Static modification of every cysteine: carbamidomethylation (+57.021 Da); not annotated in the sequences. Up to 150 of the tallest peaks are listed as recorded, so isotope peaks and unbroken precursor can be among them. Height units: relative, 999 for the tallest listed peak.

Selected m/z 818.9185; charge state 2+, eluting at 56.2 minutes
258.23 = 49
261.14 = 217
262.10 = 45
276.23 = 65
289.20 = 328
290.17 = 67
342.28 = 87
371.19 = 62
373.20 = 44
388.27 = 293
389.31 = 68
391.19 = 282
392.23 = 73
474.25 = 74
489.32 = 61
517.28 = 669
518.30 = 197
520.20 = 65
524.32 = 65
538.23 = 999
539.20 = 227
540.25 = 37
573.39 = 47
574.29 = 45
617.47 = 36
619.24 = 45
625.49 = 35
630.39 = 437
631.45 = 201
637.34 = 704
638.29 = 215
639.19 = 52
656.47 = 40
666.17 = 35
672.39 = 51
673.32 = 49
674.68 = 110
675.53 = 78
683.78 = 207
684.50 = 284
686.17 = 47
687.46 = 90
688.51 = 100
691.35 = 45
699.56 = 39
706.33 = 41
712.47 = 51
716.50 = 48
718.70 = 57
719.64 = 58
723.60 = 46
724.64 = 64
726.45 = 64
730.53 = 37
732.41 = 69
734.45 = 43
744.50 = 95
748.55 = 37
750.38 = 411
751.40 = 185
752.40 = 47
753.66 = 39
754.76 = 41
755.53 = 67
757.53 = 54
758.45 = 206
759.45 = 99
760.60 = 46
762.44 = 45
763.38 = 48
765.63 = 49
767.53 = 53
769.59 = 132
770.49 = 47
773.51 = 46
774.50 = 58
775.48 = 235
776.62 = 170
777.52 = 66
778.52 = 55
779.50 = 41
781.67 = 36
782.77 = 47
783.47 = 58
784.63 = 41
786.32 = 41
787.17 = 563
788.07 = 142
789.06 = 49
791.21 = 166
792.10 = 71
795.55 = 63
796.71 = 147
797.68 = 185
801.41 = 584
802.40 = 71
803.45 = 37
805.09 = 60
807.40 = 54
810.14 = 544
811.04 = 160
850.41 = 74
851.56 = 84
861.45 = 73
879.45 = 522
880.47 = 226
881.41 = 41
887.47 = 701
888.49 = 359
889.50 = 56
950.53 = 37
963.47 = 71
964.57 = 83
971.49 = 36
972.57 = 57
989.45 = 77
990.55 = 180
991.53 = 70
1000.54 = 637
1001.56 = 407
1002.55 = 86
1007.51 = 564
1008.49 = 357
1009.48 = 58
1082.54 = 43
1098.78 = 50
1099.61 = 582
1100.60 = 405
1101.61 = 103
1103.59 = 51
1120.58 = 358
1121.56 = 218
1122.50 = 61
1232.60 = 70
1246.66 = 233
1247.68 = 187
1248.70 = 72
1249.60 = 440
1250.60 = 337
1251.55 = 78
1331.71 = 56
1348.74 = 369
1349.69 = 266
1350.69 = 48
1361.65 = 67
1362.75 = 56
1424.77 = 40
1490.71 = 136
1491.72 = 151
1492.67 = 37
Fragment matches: 276.23 is y2 +EK | 391.19 is y3 +D | 538.23 is y4 +M[Oxidation] | 637.34 is y5 +V | 750.38 is y6 +L | 879.45 is y7 +E | 1007.51 is y8 +Q | 1120.58 is y9 +L | 1249.60 is y10 +E | 1348.74 is y11 +V | 289.20 is b2 +[Delta:H(2)C(2)]-VY | 388.27 is b3 +V | 517.28 is b4 +E | 630.39 is b5 +L | 758.45 is b6 +Q | 887.47 is b7 +E | 1000.54 is b8 +L | 1099.61 is b9 +V | 1246.66 is b10 +M[Oxidation] | 1361.65 is b11 +D | 1490.71 is b12 +E | 258.23 is y2-H2O | 373.20 is y3-H2O | 520.20 is y4-H2O | 732.41 is y6-H2O | 861.45 is y7-H2O | 989.45 is y8-H2O | 990.55 is y8-NH3 | 1103.59 is y9-NH3 | 1232.60 is y10-NH3 | 1331.71 is y11-NH3 | 1082.54 is b9-NH3 | 261.14 is a2 | 489.32 is a4 | 972.57 is a8 | 810.14 is parent-H2O++ | 389.31 is b3 M+1 | 392.23 is y3 M+1 | 518.30 is b4 M+1 | 539.20 is y4 M+1 | 631.45 is b5 M+1 | 638.29 is y5 M+1 | 751.40 is y6 M+1 | 759.45 is b6 M+1 | 880.47 is y7 M+1 | 888.49 is b7 M+1 | 991.53 is y8-NH3 M+1 | 1001.56 is b8 M+1 | 1008.49 is y8 M+1 | 1100.60 is b9 M+1 | 1121.56 is y9 M+1 | 1247.68 is b10 M+1 | 1250.60 is y10 M+1 | 1349.69 is y11 M+1 | 1362.75 is b11 M+1 | 1491.72 is b12 M+1
Assignment: [Delta:H(2)C(2)]-VYVELQELVM[Oxidation]DEK
ID confidence: 90%
PTMs: an acetaldehyde adduct on the N-terminus and oxidation on M10
Calculated monoisotopic mass: 1635.8066 Da
Precursor error: +9.7 ppm
Matched intensity: 67%
Bond coverage: 11 of 12
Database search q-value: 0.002
Observed mass: 1635.822 Da
Residues whose order the peaks leave open: V1-Y2

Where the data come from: The sample: run type: standard; material: synthetic tryptic peptide pool. Spectra were acquired by CID fragmentation; the instrument was Orbitrap Fusion ETD. Low-resolution MS/MS; allow 0.5 m/z on fragment masses. These are synthetic peptides, not a digest.